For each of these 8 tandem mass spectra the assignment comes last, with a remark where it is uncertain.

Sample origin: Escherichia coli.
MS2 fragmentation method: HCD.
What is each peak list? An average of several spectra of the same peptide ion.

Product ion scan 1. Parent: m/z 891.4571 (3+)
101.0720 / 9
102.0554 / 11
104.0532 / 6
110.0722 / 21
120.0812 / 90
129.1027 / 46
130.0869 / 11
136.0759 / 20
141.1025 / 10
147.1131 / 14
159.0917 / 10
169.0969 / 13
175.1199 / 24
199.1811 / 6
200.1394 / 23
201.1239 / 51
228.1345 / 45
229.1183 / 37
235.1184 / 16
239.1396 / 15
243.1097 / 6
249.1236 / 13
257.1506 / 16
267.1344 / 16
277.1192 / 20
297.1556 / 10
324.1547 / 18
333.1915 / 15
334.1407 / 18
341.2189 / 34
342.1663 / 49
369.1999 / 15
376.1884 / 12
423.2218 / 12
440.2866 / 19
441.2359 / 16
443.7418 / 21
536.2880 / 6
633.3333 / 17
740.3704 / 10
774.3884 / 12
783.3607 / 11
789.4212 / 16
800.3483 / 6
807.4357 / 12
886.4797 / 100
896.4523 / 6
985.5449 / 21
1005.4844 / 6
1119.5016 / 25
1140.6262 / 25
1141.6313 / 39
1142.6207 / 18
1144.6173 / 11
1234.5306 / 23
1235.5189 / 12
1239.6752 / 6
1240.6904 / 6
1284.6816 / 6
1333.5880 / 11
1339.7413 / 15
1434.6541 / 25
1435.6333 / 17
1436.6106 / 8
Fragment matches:
mz,ion
101.0720,immonium Q
102.0554,immonium E
120.0812,immonium F
129.1027,y1-H2O
130.0869,y1-NH3
147.1131,y1
159.0917,immonium W
201.1239,a2
228.1345,int GVA
229.1183,b2
333.1915,y2
334.1407,int FEG
376.1884,b3
443.7418,y8(2+)
633.3333,y5
774.3884,b7
789.4212,y7
886.4797,y8
985.5449,y9
1284.6816,y12
Shortlist:
1. DLFEGLVNQN[Deamidated]EKGEIVPGVATQWK [0.45]
2. DLFEGLVN[Deamidated]QNEKGEIVPGVATQWK [0.45]

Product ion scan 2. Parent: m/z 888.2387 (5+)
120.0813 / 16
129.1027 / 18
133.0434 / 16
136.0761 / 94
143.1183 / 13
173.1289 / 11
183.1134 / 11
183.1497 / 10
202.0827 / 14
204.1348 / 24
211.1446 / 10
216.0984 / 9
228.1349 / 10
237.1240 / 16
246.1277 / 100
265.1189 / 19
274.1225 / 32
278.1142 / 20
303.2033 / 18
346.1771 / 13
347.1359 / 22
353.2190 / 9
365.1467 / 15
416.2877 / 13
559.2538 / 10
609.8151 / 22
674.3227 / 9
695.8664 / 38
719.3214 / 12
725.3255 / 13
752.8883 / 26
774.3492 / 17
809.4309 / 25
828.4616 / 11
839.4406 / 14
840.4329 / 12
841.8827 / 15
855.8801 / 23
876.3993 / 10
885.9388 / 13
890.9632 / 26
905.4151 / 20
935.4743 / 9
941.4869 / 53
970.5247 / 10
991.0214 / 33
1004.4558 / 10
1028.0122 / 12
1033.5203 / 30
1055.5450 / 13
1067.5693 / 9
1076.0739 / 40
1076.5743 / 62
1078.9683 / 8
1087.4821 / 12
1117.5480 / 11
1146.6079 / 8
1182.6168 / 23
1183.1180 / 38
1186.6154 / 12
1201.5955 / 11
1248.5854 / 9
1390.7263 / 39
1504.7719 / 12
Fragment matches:
mz,ion
120.0813,immonium F
129.1027,y1-H2O
133.0434,a1
136.0761,immonium Y
202.0827,int NS
204.1348,y2
228.1349,int LN
237.1240,int TY-CO
246.1277,a2
265.1189,int TY
274.1225,b2
278.1142,int YN
303.2033,y3
347.1359,int YNS-H2O
365.1467,int YNS
416.2877,y4
559.2538,b5
695.8664,y13(2+)
752.8883,y14(2+)
774.3492,b14(2+)
809.4309,y15(2+)
839.4406,y8
840.4329,y8 isotope
855.8801,b15(2+)
890.9632,y16(2+)
905.4151,b16(2+)
941.4869,y17(2+)
991.0214,y18(2+)
1033.5203,y10
1067.5693,y20-NH3(2+)
1076.0739,y20(2+)
1076.5743,y20(2+) isotope
1078.9683,b19-NH3(2+)
1087.4821,b19(2+)
1146.6079,y11
1201.5955,b11
1390.7263,y13
1504.7719,y14
Shortlist:
1. C[Carbamidomethyl]IN[Deamidated]GITANKEVC[Carbamidomethyl]EGYVYNSIGIVTYLNPFIGHHNGDIVGK [0.95]

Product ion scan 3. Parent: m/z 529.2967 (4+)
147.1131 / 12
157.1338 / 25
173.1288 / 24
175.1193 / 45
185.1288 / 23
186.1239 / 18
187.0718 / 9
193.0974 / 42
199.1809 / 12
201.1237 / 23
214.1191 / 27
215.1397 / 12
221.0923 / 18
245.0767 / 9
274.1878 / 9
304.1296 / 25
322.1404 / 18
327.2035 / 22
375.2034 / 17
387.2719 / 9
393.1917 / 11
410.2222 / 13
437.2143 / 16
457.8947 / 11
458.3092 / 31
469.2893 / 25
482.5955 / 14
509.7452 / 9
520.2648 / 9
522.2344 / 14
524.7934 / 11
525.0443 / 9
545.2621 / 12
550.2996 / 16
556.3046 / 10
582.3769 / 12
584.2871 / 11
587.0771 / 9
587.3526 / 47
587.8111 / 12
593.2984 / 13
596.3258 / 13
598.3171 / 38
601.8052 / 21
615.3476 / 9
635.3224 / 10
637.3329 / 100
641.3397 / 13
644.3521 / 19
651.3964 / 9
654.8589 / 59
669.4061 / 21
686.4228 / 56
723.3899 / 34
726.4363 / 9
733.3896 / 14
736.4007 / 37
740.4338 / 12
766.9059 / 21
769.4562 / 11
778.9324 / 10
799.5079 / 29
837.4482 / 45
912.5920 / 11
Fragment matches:
mz,ion
175.1193,y1
393.1917,y3
469.2893,b4
482.5955,y12(3+)
522.2344,y4
524.7934,p-H2O(4+)
525.0443,p-NH3(4+)
582.3769,b5
598.3171,y10(2+)
635.3224,y5
651.3964,b6-H2O
654.8589,y11(2+)
669.4061,b6
723.3899,y12(2+)
740.4338,b13(2+)
766.9059,y13(2+)
Shortlist:
1. ARIQISHISRFGLLEMSR [0.99]

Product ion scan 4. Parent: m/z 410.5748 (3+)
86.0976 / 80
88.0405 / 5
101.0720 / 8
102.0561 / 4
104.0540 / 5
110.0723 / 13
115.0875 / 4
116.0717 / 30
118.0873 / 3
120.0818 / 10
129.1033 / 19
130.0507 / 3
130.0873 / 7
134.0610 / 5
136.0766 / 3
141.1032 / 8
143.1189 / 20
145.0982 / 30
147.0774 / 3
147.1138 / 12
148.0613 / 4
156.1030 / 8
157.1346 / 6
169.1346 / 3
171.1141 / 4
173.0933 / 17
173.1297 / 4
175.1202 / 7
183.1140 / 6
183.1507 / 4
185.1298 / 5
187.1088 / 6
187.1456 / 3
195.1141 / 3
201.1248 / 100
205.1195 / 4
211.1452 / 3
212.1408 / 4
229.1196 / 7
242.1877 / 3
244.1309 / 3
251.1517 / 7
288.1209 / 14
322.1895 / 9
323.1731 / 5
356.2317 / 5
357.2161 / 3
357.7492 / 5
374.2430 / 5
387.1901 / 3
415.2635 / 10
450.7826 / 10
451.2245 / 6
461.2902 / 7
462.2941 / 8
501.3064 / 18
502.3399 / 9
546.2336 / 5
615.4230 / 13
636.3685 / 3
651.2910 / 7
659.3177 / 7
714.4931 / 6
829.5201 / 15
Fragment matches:
mz,ion
86.0976,immonium L/I
88.0405,a1
101.0720,immonium Q
129.1033,y1-H2O
130.0873,y1-NH3
145.0982,int TA-CO
147.1138,y1
173.0933,int TA
201.1248,a2
229.1196,b2
242.1877,int LK
288.1209,int TAD
356.2317,y3-H2O
357.2161,y3-NH3
357.7492,y6(2+)
374.2430,y3
387.1901,int TADV
415.2635,y7(2+)
450.7826,y8(2+)
501.3064,y9(2+)
502.3399,y4
615.4230,y5
714.4931,y6
829.5201,y7
Shortlist:
1. DITADVLKQVK [0.99]

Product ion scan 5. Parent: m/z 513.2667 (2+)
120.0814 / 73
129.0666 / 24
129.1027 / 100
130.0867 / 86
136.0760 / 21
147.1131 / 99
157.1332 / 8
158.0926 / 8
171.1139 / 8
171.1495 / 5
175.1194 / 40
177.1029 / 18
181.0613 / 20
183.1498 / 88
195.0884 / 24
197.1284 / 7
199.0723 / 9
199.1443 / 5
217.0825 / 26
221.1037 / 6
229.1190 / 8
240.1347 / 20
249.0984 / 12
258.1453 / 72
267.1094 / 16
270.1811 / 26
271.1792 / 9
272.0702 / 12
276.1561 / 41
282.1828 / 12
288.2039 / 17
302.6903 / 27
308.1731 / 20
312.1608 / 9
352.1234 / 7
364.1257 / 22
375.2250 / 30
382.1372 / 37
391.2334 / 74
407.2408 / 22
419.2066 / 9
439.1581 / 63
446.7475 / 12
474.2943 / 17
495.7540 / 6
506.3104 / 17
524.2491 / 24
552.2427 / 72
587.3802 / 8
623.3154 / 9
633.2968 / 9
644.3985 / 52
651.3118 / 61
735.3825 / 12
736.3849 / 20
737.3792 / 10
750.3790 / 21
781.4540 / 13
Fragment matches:
mz,ion
129.1027,y1-H2O
130.0867,y1-NH3
147.1131,y1
171.1139,int GI
171.1495,int VV-CO
195.0884,int HG
199.1443,int VV
217.0825,a2
229.1190,int VE
249.0984,int EH-H2O
258.1453,y2-H2O
267.1094,int EH
270.1811,int GIV
271.1792,int GIV isotope
276.1561,y2
308.1731,int HGI
364.1257,b3-H2O
375.2250,y3
382.1372,b3
391.2334,y7(2+)
407.2408,int HGIV
439.1581,b4
446.7475,y8-H2O(2+)
474.2943,y4
524.2491,a5
552.2427,b5
587.3802,y5
623.3154,a6
633.2968,b6-H2O
644.3985,y6
651.3118,b6
750.3790,b7
781.4540,y7
Shortlist:
1. DEHGIVVEK [0.99]

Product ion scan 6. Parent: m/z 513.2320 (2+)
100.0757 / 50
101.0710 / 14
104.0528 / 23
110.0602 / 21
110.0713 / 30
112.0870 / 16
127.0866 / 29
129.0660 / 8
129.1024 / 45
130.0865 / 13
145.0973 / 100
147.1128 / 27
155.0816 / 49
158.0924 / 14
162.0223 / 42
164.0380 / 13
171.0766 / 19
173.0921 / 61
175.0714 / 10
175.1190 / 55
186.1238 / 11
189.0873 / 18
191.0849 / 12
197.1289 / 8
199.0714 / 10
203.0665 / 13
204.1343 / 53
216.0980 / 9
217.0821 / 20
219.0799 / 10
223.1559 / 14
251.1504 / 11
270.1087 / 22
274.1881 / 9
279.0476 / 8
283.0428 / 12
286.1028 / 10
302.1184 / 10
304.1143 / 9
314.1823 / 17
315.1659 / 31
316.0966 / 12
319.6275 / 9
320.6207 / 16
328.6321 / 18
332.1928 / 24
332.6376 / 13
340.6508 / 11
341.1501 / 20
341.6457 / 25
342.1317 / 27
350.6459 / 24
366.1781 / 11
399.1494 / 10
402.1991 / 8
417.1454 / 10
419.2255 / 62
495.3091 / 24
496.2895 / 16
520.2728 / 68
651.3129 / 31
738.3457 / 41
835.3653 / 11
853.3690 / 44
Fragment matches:
mz,ion
101.0710,immonium Q
104.0528,immonium M
129.1024,y1-H2O
130.0865,y1-NH3
145.0973,a2
147.1128,y1
155.0816,b2-H2O
171.0766,int TS-H2O
173.0921,b2
175.0714,int DS-CO
186.1238,y2-H2O
189.0873,int TS
191.0849,int SM-CO
199.0714,int TD-H2O
203.0665,int DS
204.1343,y2
216.0980,int SQ
217.0821,int TD
219.0799,int SM
270.1087,b3-H2O
286.1028,int TDS-H2O
304.1143,int TDS
314.1823,y3-H2O
315.1659,y3-NH3
332.1928,y3
402.1991,y4-NH3
419.2255,y4
520.2728,y5
651.3129,y6
738.3457,y7
835.3653,y8-H2O
853.3690,y8
Shortlist:
1. ATDSMTSQGK [0.99]

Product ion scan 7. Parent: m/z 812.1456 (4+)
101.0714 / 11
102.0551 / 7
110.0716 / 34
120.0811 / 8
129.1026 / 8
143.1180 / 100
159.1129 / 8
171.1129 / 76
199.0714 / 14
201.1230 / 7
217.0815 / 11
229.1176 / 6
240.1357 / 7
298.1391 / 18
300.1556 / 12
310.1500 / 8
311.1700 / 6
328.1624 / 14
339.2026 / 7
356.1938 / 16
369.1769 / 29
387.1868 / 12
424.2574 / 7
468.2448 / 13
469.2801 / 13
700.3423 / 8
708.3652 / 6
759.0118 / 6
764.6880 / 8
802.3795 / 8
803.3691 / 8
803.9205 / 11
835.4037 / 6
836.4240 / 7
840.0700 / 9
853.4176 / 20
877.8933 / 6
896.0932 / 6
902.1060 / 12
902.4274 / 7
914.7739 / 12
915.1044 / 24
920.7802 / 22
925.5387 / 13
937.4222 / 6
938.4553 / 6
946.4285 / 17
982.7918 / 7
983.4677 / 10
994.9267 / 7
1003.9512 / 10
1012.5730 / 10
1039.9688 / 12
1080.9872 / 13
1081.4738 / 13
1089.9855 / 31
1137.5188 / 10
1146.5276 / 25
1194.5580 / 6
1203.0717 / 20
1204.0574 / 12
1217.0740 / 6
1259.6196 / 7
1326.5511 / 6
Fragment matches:
mz,ion
101.0714,immonium Q
102.0551,immonium E
110.0716,immonium H
143.1180,a2
171.1129,b2
199.0714,int ES-H2O
201.1230,int VE-CO
217.0815,int ES
229.1176,int VE
300.1556,b3
310.1500,y3-H2O
328.1624,y3
356.1938,int GGQL
369.1769,b4-H2O
387.1868,b4
468.2448,b5-H2O
764.6880,y22(3+)
802.3795,y23(3+)
835.4037,y9-H2O
840.0700,y24(3+)
853.4176,y9
877.8933,y17(2+)
920.7802,y27(3+)
937.4222,y18-H2O(2+)
946.4285,y18(2+)
994.9267,y19-H2O(2+)
1003.9512,y19(2+)
1080.9872,y21-H2O(2+)
1081.4738,y21-NH3(2+)
1089.9855,y21(2+)
1137.5188,y22-H2O(2+)
1146.5276,y22(2+)
1194.5580,y23-NH3(2+)
1203.0717,y23(2+)
1259.6196,y24(2+)
Shortlist:
1. AVESVGGQLLITADHGNAEQMRDPATGQAHTA [0.90]

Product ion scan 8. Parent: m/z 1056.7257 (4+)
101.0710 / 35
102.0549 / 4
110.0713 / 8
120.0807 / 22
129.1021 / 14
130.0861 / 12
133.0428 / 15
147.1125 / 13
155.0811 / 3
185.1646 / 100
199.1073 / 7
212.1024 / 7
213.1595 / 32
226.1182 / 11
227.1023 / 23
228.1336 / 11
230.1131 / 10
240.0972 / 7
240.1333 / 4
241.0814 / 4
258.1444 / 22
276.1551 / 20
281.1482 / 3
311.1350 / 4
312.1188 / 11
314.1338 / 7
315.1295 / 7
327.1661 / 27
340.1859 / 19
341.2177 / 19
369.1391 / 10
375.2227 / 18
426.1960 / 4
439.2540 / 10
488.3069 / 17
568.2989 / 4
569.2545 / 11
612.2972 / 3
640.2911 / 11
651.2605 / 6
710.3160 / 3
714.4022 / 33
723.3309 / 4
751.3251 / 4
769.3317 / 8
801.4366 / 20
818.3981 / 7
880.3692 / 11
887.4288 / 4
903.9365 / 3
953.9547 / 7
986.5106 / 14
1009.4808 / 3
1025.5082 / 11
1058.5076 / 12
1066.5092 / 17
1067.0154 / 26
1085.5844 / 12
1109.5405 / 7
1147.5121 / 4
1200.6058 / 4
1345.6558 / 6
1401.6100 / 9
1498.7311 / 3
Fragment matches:
mz,ion
101.0710,immonium Q
102.0549,immonium E
110.0713,immonium H
120.0807,immonium F
129.1021,y1-H2O
130.0861,y1-NH3
133.0428,immonium C(cam)
147.1125,y1
258.1444,y2-H2O
276.1551,y2
314.1338,int SPE
315.1295,int AGAD
340.1859,int PEL
341.2177,int LVQ
375.2227,y3
439.2540,int PELV
488.3069,y4
568.2989,int PELVE
714.4022,y6
801.4366,y7
986.5106,y9
1085.5844,y10
1200.6058,y11
Shortlist:
1. ARLVQEAGADMIEC[Carbamidomethyl]N[Deamidated]FSCPQMTSHAMGSDVGQSPELVEK [0.90]